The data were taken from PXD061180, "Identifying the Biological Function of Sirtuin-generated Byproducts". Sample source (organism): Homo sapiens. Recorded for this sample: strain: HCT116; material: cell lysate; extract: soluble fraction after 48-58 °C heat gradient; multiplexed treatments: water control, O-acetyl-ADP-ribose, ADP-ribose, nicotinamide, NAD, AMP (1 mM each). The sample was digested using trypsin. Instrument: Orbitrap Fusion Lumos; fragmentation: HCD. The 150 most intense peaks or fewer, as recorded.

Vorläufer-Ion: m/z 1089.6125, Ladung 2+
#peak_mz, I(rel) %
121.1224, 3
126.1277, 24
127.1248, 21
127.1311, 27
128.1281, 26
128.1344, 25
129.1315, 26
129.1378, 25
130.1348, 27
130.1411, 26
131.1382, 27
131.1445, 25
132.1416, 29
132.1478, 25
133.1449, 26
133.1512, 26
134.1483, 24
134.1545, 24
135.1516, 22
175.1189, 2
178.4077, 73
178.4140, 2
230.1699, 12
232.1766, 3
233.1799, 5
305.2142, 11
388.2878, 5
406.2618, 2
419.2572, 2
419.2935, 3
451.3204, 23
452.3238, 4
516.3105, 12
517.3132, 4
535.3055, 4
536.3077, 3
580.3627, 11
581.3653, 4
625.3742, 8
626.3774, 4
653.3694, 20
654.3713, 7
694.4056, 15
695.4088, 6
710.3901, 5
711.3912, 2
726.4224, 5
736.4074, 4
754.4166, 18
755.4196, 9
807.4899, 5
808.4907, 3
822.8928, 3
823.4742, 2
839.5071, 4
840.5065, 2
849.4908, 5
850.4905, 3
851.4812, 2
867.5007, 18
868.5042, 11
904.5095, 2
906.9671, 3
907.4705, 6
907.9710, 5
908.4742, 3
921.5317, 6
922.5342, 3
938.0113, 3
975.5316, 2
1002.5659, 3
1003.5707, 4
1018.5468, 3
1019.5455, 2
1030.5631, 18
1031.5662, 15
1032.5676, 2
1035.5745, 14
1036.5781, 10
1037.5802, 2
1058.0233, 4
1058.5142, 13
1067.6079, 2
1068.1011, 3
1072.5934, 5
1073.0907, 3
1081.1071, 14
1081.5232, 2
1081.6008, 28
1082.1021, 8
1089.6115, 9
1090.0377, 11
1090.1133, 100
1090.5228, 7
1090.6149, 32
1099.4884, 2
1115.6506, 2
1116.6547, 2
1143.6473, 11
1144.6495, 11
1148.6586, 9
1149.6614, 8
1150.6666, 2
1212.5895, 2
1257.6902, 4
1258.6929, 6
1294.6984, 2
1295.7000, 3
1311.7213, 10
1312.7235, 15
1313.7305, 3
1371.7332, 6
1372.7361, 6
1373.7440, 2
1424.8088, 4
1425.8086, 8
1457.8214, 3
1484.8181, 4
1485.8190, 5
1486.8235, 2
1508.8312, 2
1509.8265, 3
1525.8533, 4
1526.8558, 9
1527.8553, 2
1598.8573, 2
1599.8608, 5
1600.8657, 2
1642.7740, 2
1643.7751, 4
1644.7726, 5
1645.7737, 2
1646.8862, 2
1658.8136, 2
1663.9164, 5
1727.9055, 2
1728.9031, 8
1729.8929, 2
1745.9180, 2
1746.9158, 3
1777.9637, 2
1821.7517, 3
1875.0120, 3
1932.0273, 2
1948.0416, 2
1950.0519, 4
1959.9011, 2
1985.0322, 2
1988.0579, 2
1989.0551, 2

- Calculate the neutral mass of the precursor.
  It is 2177.210 Da, since (m/z − 1.00728) × 2 gives that value.

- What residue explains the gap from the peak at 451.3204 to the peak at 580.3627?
  Here the gap is 129.0423, a match for glutamate (E) with its residue mass of 129.0426.

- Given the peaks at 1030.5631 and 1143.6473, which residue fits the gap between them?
  The step is 113.0842; leucine or isoleucine (L/I) has residue mass 113.0841 and matches it.

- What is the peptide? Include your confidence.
  [TMTpro]-PNHTIYINNLNEK[TMTpro] (confidence 99%)

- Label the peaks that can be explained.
  reporter = 126.1277 | reporter = 127.1248 | reporter = 127.1311 | reporter = 128.1281 | reporter = 128.1344 | reporter = 129.1315 | reporter = 129.1378 | reporter = 130.1348 | reporter = 130.1411 | reporter = 131.1382 | reporter = 131.1445 | reporter = 132.1416 | reporter = 132.1478 | reporter = 133.1449 | reporter = 133.1512 | reporter = 134.1483 | reporter = 134.1545 | reporter = 135.1516 | whole tag = 305.2142 | y(1) = 451.3204 | y(1) 13C = 452.3238 | b(2) = 516.3105 | b(2) 13C = 517.3132 | y(2) = 580.3627 | y(2) 13C = 581.3653 | a(3) = 625.3742 | a(3) 13C = 626.3774 | b(3) = 653.3694 | b(3) 13C = 654.3713 | y(3) = 694.4056 | y(3) 13C = 695.4088 | a(4) = 726.4224 | b(4)-H2O = 736.4074 | b(4) = 754.4166 | b(4) 13C = 755.4196 | y(4) = 807.4899 | y(4) 13C = 808.4907 | a(5) = 839.5071 | a(5) 13C = 840.5065 | b(5)-H2O = 849.4908 | b(5)-H2O 13C = 850.4905 | b(5) = 867.5007 | b(5) 13C = 868.5042 | y(5)-NH3 = 904.5095 | y(5) = 921.5317 | y(5) 13C = 922.5342 | a(6) = 1002.5659 | y(6)-NH3 = 1018.5468 | y(6)-NH3 13C = 1019.5455 | b(6) = 1030.5631 | b(6) 13C = 1031.5662 | b(6) 13C2 = 1032.5676 | y(6) = 1035.5745 | y(6) 13C = 1036.5781 | y(6) 13C2 = 1037.5802 | p-NH3^2+ = 1081.1071 | p-NH3^2+ 13C = 1081.6008 | p-NH3^2+ 13C2 = 1082.1021 | p^2+ = 1089.6115 | a(7) = 1115.6506 | a(7) 13C = 1116.6547 | b(7) = 1143.6473 | b(7) 13C = 1144.6495 | y(7) = 1148.6586 | y(7) 13C = 1149.6614 | y(7) 13C2 = 1150.6666 | b(8) = 1257.6902 | y(8)-NH3 = 1294.6984 | y(8)-NH3 13C = 1295.7000 | y(8) = 1311.7213 | y(8) 13C = 1312.7235 | y(8) 13C2 = 1313.7305 | b(9) = 1371.7332 | b(9) 13C = 1372.7361 | b(9) 13C2 = 1373.7440 | y(9) = 1424.8088 | b(10) = 1484.8181 | b(10) 13C = 1485.8190 | b(10) 13C2 = 1486.8235 | y(10)-NH3 = 1508.8312 | y(10)-NH3 13C = 1509.8265 | y(10) = 1525.8533 | b(11) = 1598.8573 | b(12) = 1727.9055

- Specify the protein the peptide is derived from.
  U1 small nuclear ribonucleoprotein A (SNRPA, P09012), residues 8 to 20.

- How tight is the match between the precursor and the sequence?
  Using the theoretical m/z of 1089.6118, one obtains an error of +0.7 ppm.